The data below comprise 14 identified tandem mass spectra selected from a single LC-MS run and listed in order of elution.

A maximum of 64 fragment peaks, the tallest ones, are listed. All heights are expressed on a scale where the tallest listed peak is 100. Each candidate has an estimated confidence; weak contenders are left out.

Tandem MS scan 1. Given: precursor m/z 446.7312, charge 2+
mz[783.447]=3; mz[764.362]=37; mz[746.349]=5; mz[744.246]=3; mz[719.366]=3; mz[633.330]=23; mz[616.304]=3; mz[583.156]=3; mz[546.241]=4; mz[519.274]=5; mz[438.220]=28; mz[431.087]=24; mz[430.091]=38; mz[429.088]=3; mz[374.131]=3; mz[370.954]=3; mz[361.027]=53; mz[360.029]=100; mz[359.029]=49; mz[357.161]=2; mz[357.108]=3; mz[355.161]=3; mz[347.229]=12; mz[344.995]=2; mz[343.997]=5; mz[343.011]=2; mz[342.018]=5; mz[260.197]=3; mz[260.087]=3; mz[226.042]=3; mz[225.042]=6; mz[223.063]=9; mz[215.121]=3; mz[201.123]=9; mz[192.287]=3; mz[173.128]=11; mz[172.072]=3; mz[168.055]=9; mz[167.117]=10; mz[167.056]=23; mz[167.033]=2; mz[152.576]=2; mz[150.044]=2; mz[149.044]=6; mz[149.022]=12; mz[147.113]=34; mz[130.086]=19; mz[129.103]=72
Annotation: y1-H2O 129.103, y1-NH3 130.086, y1 147.113, internal GDS 260.087, y2 260.197, y3 347.229, b3-NH3 357.161, internal NGDS 374.131, precursor-NH3^2 438.220, y5 519.274, b5 546.241, y6 633.330, b7 746.349, y7 764.362
Interpretation: KMNGDSLK - confident, 99%
PTMs: none; Molecular formula: C36H65N11O13S; Backbone bonds with an ion: 6 of 7

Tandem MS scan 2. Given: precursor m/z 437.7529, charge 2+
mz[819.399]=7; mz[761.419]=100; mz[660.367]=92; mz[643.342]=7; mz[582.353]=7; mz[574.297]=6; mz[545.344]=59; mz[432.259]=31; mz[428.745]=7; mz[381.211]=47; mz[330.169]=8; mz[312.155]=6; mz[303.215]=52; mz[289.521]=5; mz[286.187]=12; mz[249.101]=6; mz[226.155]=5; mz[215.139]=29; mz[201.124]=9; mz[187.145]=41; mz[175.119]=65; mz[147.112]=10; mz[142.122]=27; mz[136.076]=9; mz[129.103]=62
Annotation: y1 175.119, a2 187.145, b2 215.139, y2-NH3 286.187, y2 303.215, b3-H2O 312.155, b3 330.169, y6^2 381.211, precursor-H2O^2 428.745, y3 432.259, y4 545.344, y5-NH3 643.342, y5 660.367, y6 761.419
Interpretation: ITDIEKR - confident, 99%
PTMs: none; Molecular formula: C37H67N11O13; Backbone bonds with an ion: 6 of 6

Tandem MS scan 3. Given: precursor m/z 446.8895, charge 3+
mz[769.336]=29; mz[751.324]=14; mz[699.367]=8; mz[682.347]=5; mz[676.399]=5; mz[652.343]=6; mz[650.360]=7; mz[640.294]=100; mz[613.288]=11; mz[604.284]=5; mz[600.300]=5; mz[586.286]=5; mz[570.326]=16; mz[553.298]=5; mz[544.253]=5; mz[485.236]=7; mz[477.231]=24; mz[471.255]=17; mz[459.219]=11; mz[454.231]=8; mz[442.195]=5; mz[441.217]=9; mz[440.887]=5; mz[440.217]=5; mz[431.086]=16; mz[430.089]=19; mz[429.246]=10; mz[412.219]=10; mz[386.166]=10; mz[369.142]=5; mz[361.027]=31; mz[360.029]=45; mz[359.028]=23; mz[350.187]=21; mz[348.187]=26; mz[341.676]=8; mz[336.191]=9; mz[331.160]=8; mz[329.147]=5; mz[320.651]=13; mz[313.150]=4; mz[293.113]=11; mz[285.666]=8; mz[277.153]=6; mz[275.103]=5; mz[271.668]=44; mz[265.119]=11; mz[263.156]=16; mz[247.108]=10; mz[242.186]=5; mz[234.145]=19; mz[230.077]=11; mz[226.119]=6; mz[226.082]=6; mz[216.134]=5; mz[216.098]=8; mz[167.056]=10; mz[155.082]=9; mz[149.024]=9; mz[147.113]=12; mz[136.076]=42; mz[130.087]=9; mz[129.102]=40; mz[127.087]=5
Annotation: y1-H2O 129.102, y1-NH3 130.087, imm. Y 136.076, y1 147.113, y2-H2O 216.134, internal DN 230.077, y2 234.145, b2 242.186, internal EY-CO 265.119, internal EY-H2O 275.103, b5-NH3^2 277.153, b5^2 285.666, internal EY 293.113, y5^2 320.651, internal DNV 329.147, y3-NH3 331.160, b6-NH3^2 341.676, y3 348.187, b6^2 350.187, precursor-H2O^3 440.887, precursor-NH3^3 441.217, b4-NH3 454.231, y4-H2O 459.219, b4 471.255, y4 477.231, b9-H2O^2 544.253, b5-NH3 553.298, b5 570.326, y10-H2O^2 604.284, y10^2 613.288, y5 640.294, b6-NH3 682.347, b6 699.367, y6-H2O 751.324, y6 769.336
Interpretation: IKDNVEYENSK - confident, 99%
PTMs: none; Molecular formula: C57H91N15O22; Backbone bonds with an ion: 9 of 10

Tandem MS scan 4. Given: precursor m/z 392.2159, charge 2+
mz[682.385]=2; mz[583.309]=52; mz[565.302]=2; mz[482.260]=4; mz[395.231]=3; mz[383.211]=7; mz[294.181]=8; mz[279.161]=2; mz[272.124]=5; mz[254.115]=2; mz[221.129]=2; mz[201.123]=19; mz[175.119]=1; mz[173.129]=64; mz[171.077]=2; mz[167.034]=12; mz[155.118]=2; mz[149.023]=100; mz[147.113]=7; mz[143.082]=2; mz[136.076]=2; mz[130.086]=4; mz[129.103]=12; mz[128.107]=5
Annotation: y1-H2O 129.103, y1-NH3 130.086, y1 147.113, a2 173.129, b2 201.123, y2 294.181, precursor-H2O^2 383.211, y3 395.231, y4 482.260, y5-H2O 565.302, y5 583.309
Interpretation: TVTSTFK - confident, 99%
PTMs: none; Molecular formula: C35H58N8O12; Backbone bonds with an ion: 5 of 6

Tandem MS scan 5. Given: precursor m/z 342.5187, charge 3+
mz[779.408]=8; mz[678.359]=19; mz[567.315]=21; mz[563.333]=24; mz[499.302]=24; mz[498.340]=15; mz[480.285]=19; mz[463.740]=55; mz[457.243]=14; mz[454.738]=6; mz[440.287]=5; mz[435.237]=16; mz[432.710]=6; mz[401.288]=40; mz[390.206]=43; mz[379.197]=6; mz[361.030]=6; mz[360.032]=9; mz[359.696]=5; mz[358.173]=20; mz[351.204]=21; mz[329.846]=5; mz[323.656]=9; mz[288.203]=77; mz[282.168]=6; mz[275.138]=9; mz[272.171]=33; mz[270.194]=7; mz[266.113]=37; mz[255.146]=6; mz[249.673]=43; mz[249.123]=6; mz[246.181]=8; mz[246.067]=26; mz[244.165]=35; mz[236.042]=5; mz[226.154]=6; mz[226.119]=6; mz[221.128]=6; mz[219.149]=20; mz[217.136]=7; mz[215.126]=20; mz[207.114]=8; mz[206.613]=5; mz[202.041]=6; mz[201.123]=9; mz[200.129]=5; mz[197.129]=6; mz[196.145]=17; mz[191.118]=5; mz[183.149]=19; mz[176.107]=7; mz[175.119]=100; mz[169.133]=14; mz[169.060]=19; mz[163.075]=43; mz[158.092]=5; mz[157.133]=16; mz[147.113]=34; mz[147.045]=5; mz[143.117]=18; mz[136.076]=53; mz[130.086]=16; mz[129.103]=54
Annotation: imm. Y 136.076, y1-NH3 158.092, y1 175.119, a2 219.149, y2-NH3 255.146, y2 272.171, y4^2 282.168, y6^2 390.206, y3 435.237, y7-H2O^2 454.738, y7^2 463.740, y4 563.333, y5 678.359, y6 779.408
Interpretation: VFTDKYPR - confident, 99%
PTMs: none; Molecular formula: C48H72N12O13; Backbone bonds with an ion: 7 of 7
Probably co-isolated: KNDVSSFVK, charge 3, m/z 341.85; its peaks: y1 147.113, y2 246.181, b3 358.173, b4 457.243, y4 480.285, y5 567.315

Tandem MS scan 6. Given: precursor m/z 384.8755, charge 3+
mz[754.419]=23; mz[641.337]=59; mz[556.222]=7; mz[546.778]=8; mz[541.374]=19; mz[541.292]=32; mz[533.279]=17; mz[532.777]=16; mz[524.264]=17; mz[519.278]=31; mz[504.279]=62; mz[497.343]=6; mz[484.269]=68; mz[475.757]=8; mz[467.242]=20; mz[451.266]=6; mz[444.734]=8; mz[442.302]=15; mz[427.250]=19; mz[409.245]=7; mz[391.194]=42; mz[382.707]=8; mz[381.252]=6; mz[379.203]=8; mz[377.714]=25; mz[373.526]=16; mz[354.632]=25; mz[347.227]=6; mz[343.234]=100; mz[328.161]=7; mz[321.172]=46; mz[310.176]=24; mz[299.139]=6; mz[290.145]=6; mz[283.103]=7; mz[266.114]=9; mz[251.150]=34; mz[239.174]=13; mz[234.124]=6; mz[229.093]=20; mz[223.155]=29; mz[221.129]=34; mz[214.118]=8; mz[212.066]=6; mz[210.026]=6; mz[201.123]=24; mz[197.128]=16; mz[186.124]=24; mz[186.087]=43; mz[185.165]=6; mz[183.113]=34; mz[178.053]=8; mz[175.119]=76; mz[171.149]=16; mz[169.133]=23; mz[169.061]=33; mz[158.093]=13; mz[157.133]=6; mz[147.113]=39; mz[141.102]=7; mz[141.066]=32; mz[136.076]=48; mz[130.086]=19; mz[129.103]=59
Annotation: a2 158.093, b2-NH3 169.061, y1 175.119, b2 186.087, b3-NH3 283.103, y2 290.145, y5^2 321.172, internal NNV 328.161, y6^2 377.714, precursor-NH3^3 379.203, y3 391.194, y7^2 427.250, y8-NH3^2 475.757, y8^2 484.269, y4 504.279, y9-NH3^2 532.777, y9-NH3^2 iso1 533.279, y9^2 541.292, y5 641.337, y6 754.419
Interpretation: ANNVLHITDR - confident, 99%
PTMs: none; Molecular formula: C48H81N17O16; Backbone bonds with an ion: 9 of 9

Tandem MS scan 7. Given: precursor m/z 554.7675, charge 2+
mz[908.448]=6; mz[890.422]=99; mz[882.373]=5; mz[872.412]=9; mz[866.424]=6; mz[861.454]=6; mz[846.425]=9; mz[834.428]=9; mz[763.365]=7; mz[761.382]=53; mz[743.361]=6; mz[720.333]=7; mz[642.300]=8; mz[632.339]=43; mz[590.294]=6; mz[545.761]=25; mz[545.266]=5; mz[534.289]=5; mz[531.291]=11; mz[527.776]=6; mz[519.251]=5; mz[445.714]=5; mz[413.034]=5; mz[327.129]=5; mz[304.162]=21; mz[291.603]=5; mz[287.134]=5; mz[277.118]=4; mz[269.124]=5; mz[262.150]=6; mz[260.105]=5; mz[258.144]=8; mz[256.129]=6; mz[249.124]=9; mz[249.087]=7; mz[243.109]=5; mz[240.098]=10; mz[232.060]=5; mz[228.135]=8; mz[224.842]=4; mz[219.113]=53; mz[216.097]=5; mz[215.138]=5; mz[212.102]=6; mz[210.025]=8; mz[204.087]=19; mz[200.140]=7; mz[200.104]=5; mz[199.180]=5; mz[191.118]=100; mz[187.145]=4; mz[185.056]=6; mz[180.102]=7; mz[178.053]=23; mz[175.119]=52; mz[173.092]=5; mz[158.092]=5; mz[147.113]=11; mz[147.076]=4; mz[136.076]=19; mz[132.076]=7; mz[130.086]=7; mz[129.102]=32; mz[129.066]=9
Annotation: y1-NH3 158.092, y1 175.119, a2 191.118, internal NI-CO 200.140, internal TN 216.097, b2 219.113, internal NI 228.135, internal FE-CO 249.124, internal FE 277.118, y2-NH3 287.134, y2 304.162, y7^2 445.714, y8^2 519.251, y4 531.291, precursor-H2O^2 545.761, y5 632.339, y6-H2O 743.361, y6 761.382, y7-H2O 872.412, y7 890.422
Interpretation: AFEETNIER - confident, 99%
PTMs: none; Molecular formula: C47H73N13O18; Backbone bonds with an ion: 7 of 8

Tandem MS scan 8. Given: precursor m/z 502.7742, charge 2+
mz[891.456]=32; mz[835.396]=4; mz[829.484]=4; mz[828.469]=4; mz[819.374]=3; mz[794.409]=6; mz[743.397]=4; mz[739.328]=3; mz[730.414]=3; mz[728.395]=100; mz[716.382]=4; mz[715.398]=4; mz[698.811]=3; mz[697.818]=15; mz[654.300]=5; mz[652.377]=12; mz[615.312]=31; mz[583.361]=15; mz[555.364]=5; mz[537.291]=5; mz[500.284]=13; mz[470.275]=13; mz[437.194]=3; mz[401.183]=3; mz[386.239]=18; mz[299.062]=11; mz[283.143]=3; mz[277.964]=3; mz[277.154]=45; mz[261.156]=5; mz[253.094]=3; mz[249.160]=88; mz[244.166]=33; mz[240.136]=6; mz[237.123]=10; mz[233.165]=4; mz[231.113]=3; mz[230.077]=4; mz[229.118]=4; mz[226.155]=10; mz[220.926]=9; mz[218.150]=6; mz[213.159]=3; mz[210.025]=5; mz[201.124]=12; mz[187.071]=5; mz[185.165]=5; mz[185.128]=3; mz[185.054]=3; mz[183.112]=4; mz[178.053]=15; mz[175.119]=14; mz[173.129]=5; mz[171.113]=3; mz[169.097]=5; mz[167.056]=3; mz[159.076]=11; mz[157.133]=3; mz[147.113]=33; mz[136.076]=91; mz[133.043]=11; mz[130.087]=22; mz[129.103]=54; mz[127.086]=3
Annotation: y1-H2O 129.103, y1-NH3 130.087, imm. Y 136.076, y1 147.113, internal PA 169.097, y2-NH3 201.124, y2 218.150, internal ID 229.118, internal DN 230.077, internal PAA 240.136, a2 249.160, b2 277.154, y4 386.239, y5 500.284, y6 615.312, y7 728.395, y8 891.456
Interpretation: IYIDNPAAK - confident, 99%
PTMs: none; Molecular formula: C46H73N11O14; Backbone bonds with an ion: 7 of 8

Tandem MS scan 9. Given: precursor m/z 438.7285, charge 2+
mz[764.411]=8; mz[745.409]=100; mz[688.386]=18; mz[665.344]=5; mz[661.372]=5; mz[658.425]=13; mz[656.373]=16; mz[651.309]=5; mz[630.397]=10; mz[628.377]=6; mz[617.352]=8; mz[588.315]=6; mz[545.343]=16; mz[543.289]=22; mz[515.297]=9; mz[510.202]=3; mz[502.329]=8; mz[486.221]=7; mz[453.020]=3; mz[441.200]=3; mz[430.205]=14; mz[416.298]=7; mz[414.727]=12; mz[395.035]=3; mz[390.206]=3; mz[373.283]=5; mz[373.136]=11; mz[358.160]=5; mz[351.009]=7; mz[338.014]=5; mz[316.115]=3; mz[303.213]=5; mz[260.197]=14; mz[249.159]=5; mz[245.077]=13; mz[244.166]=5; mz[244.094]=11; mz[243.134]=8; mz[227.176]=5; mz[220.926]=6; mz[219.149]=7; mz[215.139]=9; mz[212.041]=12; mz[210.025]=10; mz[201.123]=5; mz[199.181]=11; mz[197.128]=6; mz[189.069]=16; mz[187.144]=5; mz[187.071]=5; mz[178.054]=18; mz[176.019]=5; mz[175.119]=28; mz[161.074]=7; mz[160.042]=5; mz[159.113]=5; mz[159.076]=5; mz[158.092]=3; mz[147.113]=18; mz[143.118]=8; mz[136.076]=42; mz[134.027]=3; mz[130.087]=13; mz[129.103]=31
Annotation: y1-H2O 129.103, y1-NH3 130.087, y1 147.113, a2 161.074, b2 189.069, internal GAD 244.094, y2 260.197, internal ADE 316.115, internal DEL 358.160, internal GADE 373.136, y3 373.283, y5 617.352, y6 688.386, y7 745.409
Interpretation: MGADELLK - confident, 99%
PTMs: none; Molecular formula: C37H65N9O13S; Backbone bonds with an ion: 6 of 7

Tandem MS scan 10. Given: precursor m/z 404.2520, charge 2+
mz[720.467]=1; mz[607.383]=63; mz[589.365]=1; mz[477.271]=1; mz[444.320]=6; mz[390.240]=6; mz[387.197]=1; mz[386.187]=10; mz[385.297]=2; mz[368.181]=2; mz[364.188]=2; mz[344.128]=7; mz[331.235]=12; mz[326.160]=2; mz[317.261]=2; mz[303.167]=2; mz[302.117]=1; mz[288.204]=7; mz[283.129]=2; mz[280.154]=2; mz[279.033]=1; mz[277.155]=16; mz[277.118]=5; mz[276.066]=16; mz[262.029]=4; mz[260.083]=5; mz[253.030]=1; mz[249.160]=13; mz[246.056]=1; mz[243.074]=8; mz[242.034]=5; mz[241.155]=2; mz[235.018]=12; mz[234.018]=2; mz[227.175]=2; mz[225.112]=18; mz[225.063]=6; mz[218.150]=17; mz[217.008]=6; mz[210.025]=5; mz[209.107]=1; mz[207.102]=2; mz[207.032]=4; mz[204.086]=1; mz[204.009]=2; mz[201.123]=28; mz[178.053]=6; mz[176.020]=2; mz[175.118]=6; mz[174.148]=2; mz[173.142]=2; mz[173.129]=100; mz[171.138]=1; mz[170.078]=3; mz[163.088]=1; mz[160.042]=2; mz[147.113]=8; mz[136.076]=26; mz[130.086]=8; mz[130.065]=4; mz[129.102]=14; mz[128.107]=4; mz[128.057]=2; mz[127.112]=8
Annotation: y1-H2O 129.102, y1-NH3 130.086, imm. Y 136.076, y1 147.113, a2 173.129, b2 201.123, y2 218.150, internal LL 227.175, internal LY-CO 249.160, internal LY 277.155, y3 331.235, b3 364.188, internal LYL 390.240, y4 444.320, b4 477.271, y5 607.383, y6 720.467
Interpretation: SLYLLAK - confident, 99%
PTMs: none; Molecular formula: C39H66N8O10; Backbone bonds with an ion: 6 of 6

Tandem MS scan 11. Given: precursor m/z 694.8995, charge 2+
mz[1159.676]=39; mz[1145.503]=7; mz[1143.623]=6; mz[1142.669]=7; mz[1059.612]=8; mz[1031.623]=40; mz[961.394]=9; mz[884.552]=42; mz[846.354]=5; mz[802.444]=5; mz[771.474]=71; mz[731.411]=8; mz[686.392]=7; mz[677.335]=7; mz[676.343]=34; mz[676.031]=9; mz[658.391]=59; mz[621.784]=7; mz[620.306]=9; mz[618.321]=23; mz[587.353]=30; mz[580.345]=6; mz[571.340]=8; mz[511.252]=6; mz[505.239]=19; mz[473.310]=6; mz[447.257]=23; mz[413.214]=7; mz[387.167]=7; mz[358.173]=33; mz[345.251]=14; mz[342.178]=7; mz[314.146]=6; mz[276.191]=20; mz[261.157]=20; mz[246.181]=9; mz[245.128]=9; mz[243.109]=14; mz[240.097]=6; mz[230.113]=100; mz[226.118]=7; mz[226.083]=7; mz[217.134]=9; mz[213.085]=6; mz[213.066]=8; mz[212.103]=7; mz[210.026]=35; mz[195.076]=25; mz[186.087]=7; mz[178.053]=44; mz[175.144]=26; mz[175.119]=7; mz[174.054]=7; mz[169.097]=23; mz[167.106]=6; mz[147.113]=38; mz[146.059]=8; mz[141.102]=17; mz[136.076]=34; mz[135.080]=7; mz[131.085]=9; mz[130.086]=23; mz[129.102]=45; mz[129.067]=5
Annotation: y1-H2O 129.102, y1-NH3 130.086, y1 147.113, internal AN 186.087, b2-H2O 212.103, b2-NH3 213.085, b2 230.113, internal NQ 243.109, y2 246.181, internal ANQ 314.146, internal NQV 342.178, y3 345.251, b3 358.173, internal ANQV 413.214, y4 473.310, b4 505.239, y10^2 580.345, y5 587.353, b5 618.321, y6 658.391, precursor-NH3^2 686.392, b6 731.411, y7 771.474, b7 802.444, y8 884.552, y9 1031.623, y10-NH3 1142.669, b10 1143.623, y10 1159.676
Interpretation: TQQFLLANQVVK - confident, 99%
PTMs: none; Molecular formula: C63H105N17O18; Backbone bonds with an ion: 10 of 11

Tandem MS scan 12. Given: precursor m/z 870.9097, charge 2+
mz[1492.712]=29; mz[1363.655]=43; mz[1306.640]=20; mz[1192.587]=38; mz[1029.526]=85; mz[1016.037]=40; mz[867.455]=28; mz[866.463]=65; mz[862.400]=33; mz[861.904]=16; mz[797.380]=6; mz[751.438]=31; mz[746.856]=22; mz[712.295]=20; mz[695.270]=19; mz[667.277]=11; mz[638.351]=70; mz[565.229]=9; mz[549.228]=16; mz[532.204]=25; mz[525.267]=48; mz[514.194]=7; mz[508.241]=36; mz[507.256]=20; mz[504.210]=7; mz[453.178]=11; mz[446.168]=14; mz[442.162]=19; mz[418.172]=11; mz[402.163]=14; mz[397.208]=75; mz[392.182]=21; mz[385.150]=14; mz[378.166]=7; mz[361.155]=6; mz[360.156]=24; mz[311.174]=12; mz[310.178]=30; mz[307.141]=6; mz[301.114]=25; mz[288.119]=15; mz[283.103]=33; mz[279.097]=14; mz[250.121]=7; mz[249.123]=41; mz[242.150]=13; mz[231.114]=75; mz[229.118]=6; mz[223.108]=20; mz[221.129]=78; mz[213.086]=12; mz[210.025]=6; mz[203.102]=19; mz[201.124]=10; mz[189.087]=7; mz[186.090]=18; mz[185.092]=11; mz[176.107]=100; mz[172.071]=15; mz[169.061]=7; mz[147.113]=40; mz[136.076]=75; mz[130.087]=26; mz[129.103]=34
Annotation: y1-H2O 129.103, y1-NH3 130.087, imm. Y 136.076, y1 147.113, internal GN 172.071, internal DI-CO 201.124, a2 221.129, internal DI 229.118, b2-H2O 231.114, internal LQ 242.150, b2 249.123, internal YD 279.097, internal EGN-H2O 283.103, internal TEG 288.119, internal EGN 301.114, y2 310.178, b3-H2O 360.156, b3 378.166, internal YDI 392.182, y3 397.208, internal TEGN 402.163, internal YYD 442.162, y4-H2O 507.256, y4-NH3 508.241, y4 525.267, b5-NH3 532.204, b5 549.228, y5 638.351, b6-NH3 695.270, b6 712.295, y12^2 746.856, y6 751.438, y13^2 797.380, precursor-H2O^2 861.904, precursor-NH3^2 862.400, y7 866.463, y8 1029.526, y9 1192.587, y10 1306.640, y11 1363.655
Interpretation: FTEGNYYDILQSYK - confident, 99%
PTMs: none; Molecular formula: C81H113N17O26; Backbone bonds with an ion: 13 of 13

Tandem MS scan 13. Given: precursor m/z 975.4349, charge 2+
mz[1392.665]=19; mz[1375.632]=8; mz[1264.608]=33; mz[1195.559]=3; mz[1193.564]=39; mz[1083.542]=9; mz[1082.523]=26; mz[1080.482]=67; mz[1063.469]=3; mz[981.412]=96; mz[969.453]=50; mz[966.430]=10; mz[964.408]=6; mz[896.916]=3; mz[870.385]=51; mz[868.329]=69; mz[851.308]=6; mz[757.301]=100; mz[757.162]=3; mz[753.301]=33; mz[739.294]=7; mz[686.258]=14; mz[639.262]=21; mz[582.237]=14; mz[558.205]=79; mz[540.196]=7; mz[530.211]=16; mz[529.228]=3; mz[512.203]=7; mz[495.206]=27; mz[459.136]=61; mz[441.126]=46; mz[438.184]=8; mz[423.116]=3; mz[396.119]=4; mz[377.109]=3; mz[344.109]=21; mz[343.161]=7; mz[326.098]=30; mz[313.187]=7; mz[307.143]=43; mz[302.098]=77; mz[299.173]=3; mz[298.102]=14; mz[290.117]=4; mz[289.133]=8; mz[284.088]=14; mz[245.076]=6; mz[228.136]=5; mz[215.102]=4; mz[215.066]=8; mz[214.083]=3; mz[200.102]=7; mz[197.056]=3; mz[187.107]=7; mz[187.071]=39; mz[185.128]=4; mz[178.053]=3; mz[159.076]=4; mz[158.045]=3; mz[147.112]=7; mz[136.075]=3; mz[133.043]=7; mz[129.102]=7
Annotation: y1-H2O 129.102, imm. C(cam) 133.043, y1 147.112, b1 158.045, internal AL 185.128, a2 187.071, internal DV-CO 187.107, b2-H2O 197.056, internal QA 200.102, b2 215.066, internal DV 215.102, internal VQ 228.136, internal ED 245.076, internal GED-H2O 284.088, y2-H2O 289.133, y2-NH3 290.117, internal VQA 299.173, internal GED 302.098, y2 307.143, internal QAL 313.187, b3-H2O 326.098, internal DVQ 343.161, b3 344.109, y3 438.184, b4-H2O 441.126, b4 459.136, y4 495.206, a5 530.211, b5-H2O 540.196, b5 558.205, y5 582.237, y6 639.262, b6 686.258, b7-H2O 739.294, y7 753.301, b7 757.301, y8-NH3 851.308, y8 868.329, b8 870.385, y17^2 896.916, precursor-H2O^2 966.430, b9 969.453, y9 981.412, y10 1080.482, y11 1193.564, y12 1264.608, y13-NH3 1375.632, y13 1392.665
Interpretation: [+42.0106]-DGEDVQALVIDNGSGMC[+57.0215]K - confident, 99%
PTMs: acetylation on the N-terminus and carbamidomethylation on C17; Molecular formula: C78H128N22O32S2; Backbone bonds with an ion: 17 of 17

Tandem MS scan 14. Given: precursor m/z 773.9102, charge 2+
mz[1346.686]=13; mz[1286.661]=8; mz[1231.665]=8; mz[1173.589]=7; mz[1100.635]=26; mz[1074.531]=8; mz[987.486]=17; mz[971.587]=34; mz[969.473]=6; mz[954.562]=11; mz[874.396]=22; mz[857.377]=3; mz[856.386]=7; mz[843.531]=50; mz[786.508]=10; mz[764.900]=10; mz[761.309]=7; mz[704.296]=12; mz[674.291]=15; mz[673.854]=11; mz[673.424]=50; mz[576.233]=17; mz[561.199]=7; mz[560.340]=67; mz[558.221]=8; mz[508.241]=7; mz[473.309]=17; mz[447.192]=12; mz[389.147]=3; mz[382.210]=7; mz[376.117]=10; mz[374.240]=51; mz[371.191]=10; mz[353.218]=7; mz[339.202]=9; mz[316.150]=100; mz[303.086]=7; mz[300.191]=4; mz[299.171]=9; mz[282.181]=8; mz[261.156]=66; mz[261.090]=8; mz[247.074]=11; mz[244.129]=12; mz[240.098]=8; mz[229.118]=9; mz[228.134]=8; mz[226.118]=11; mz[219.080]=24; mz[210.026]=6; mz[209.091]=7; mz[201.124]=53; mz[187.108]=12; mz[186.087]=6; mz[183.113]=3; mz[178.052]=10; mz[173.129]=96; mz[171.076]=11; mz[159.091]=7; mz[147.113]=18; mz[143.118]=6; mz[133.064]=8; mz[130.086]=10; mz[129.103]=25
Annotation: y1-H2O 129.103, y1-NH3 130.086, y1 147.113, a2 173.129, b2-H2O 183.113, internal QG 186.087, internal SV 187.108, b2 201.124, internal DM-CO 219.080, internal IN 228.134, internal LD 229.118, y2-NH3 244.129, internal DM 247.074, internal ME 261.090, y2 261.156, internal ISV-H2O 282.181, internal QGI 299.171, internal ISV 300.191, b3 316.150, y3 374.240, internal DME 376.117, internal MEQ 389.147, b4 447.192, y4 473.309, b5-H2O 558.221, y5 560.340, b5 576.233, y6 673.424, y12^2 673.854, b6 704.296, b7 761.309, precursor-H2O^2 764.900, y7 786.508, y8 843.531, b8-H2O 856.386, b8-NH3 857.377, b8 874.396, y9-NH3 954.562, b9-H2O 969.473, y9 971.587, b9 987.486, y10 1100.635, b11 1173.589, y11 1231.665, b12 1286.661, y12 1346.686
Interpretation: SLDMEQGIISVINK - confident, 99%
PTMs: none; Molecular formula: C66H115N17O23S; Backbone bonds with an ion: 12 of 13

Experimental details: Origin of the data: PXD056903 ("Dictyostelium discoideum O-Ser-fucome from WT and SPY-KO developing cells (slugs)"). The analysed material came from Dictyostelium discoideum. Recorded for this sample: strain: AX3; genotype: wild type; treatment: immunoprecipitation with anti-O-Ser-fucose antibody; extract: anti-FOS immunoprecipitate. For digestion, trypsin was used. Instrument: Q Exactive Plus, HCD.